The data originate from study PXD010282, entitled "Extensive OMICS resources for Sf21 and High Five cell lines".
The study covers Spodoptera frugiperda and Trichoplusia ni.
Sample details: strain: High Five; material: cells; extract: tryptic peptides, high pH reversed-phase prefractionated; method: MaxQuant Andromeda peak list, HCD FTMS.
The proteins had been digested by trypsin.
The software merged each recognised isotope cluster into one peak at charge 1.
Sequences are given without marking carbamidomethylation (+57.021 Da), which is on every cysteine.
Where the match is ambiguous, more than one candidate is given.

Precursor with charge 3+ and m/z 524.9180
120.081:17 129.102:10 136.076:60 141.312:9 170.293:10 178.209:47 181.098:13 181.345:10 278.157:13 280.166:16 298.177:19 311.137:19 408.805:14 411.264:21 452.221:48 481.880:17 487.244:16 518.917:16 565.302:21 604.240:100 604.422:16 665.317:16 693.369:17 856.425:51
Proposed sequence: DAM[Oxidation]GNVLYQLSSMK
Est. probability: 90%
Monoisotopic mass: 1571.7324 Da
Precursor error: -0.1 ppm
Bonds covered: 6 of 13
Observed mass: 1571.732 Da
Peak annotations:
604.240  b6
136.076  Imm-Y
856.425  y7
452.221  y4
565.302  y5
693.369  y6
518.917  p-H2O(3+)
278.157  y2
129.102  y1-H2O